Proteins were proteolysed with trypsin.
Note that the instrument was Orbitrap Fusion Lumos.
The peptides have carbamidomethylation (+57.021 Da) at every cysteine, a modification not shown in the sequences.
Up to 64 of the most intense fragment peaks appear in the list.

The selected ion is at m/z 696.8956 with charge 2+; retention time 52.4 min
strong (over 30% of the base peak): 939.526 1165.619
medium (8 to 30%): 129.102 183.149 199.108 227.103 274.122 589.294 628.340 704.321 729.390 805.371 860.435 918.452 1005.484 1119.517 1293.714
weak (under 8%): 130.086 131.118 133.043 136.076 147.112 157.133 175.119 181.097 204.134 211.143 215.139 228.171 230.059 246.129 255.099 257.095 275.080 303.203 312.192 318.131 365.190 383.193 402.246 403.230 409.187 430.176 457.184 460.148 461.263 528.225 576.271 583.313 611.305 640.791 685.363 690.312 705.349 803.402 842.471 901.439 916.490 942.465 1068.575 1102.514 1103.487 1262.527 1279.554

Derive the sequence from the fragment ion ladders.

The precursor's neutral mass is 1391.777 Da, given m/z 696.8956 and charge 2+.

Beginning at water plus a proton (19.018), read the y ions from the C-terminus:
y1 175.119: +156.101 = R
y3 402.246: +227.127 = a gap consistent with A + R, or L/I + N, or Q + V
y5 628.340: +226.094 = a gap consistent with E + P
y6 729.390: +101.050 = T
y7 842.471: +113.081 = L/I
y8 939.526: +97.055 = P
y9 1068.575: +129.049 = E
y10 1165.619: +97.044 = P
y11 1293.714: +128.095 = K
From the end of the y ladder to the whole peptide (MH+): 99.07 = V

From these steps alone: VKPEPLT{226.094}{227.127}R. L = Leu or Ile.

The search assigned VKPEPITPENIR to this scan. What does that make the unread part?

226.094 Da is PE, whose residues add up to 226.095.
227.127 Da is NI, whose residues add up to 227.127.
Whole peptide: calculated 1391.777 Da, measured 1391.777.

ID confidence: very strong
Fragment annotation: y1 175.12, int TP-H2O 181.10, int TP 199.11, b2-NH3 211.14, int IT 215.14, int PE 227.10, b2 228.17, int PIT 312.19, y3 402.25, y8-H2O^2 461.26, y10^2 583.31, y5 628.34, y6 729.39, y7 842.47, y8 939.53, y9 1068.58, y10 1165.62, y11 1293.71
Likely co-fragmented peptide: ICNSLTDGEVER [z=2] - b2 274.12, y3 403.23, y5 589.29, y6 704.32, y7 805.37, y8 918.45, y9 1005.48, y11 1279.55